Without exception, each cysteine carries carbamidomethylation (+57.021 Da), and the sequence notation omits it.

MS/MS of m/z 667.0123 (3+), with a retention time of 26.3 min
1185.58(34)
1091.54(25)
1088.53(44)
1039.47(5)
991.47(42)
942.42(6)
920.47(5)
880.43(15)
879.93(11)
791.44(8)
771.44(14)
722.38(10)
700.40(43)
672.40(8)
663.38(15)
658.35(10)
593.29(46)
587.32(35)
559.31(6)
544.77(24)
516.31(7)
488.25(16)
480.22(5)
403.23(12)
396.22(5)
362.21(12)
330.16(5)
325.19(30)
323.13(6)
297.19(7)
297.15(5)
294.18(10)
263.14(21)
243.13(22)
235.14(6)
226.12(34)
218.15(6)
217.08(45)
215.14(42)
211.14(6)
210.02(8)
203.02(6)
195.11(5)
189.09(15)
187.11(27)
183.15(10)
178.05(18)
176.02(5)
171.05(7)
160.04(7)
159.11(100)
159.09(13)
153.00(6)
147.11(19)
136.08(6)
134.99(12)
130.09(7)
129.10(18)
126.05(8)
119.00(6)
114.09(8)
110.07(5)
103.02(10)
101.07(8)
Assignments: no assignments
Suggested sequence: no peptide assigned

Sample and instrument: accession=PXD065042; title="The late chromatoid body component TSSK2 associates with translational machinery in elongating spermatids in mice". Organism: Mus musculus. The proteins were cleaved with trypsin. MS instrument: Q Exactive HF | fragmentation: HCD.